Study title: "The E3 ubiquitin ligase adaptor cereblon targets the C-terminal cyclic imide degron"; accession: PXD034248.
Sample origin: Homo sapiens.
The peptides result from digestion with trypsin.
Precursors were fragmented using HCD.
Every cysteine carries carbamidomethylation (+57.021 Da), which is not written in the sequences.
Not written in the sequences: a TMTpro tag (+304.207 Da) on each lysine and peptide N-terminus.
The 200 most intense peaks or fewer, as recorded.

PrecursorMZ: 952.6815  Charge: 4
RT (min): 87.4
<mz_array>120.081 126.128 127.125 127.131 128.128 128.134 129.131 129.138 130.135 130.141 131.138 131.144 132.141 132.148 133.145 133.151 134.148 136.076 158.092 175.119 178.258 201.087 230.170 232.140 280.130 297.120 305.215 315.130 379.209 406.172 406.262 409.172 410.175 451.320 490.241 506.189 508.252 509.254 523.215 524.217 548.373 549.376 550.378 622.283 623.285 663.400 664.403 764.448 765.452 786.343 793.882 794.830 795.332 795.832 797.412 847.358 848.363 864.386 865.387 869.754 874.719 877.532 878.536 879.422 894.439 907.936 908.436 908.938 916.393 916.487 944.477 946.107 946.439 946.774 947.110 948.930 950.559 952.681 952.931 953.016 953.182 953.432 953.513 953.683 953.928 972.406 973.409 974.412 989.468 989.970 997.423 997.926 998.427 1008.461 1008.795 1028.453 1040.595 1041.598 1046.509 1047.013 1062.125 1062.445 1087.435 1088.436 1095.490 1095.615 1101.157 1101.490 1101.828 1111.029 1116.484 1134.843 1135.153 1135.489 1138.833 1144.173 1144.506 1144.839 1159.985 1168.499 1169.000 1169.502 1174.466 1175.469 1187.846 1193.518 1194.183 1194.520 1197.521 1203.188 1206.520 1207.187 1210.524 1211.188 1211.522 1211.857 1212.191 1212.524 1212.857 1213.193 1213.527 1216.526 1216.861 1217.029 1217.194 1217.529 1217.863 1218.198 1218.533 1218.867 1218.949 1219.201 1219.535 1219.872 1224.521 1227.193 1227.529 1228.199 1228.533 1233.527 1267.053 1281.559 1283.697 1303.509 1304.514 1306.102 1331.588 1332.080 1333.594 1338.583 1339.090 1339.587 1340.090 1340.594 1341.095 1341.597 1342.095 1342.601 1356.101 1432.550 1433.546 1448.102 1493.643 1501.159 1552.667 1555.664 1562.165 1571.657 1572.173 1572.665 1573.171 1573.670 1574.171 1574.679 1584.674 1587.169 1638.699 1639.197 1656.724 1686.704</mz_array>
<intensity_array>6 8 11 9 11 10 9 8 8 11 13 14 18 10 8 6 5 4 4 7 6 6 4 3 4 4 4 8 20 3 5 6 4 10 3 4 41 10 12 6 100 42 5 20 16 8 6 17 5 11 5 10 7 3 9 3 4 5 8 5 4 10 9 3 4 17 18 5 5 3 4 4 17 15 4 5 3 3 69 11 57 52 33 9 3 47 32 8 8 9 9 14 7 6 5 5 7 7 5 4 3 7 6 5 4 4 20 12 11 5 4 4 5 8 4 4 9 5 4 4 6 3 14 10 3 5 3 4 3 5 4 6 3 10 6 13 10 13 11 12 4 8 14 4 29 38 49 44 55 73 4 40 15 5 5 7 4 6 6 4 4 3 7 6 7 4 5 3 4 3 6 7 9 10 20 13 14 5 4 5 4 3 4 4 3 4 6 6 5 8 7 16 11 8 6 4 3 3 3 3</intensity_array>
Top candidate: TGYGGGFNERENVEYIEREESDGEYDEFGR (99%)
Modifications: only the fixed ones; Precursor error: +2.0 ppm; Matched intensity: 27%
Peak assignments:
972.41  y8
508.25  y4
973.41  y8 iso1
379.21  y3
908.44  b14++ iso1
132.14  tag reporter
907.94  b14++
997.93  y16++ iso1
1174.47  y10
131.14  tag reporter
131.14  tag reporter
786.34  y6
128.13  tag reporter
130.14  tag reporter
127.13  tag reporter
509.25  y4 iso1
1175.47  y10 iso1
794.83  y13++
128.13  tag reporter
132.15  tag reporter
797.41  b6
127.13  tag reporter
989.97  b15++ iso1
129.13  tag reporter
997.42  y16++
129.14  tag reporter
974.41  y8 iso2
126.13  tag reporter
133.15  tag reporter
989.47  b15++
130.14  tag reporter
795.33  y13++ iso1
1304.51  y11 iso1
175.12  y1
998.43  y16++ iso2
1169.00  y19++ iso1
120.08  imm F
133.15  tag reporter
1303.51  y11
1087.44  y9
908.94  b14++ iso2
134.15  tag reporter
793.88  b12++
1432.55  y12
1088.44  y9 iso1
1224.52  y20-NH3++
406.26  b1
946.11  b22+++
1168.50  y19++
136.08  imm Y
305.22  intact tag
1159.99  y19-NH3++
1433.55  y12 iso1
944.48  b7
158.09  y1-NH3
952.68  precursor++++
1169.50  y19++ iso2
490.24  y4-H2O
916.49  a7
232.14  y2
795.83  y13++ iso2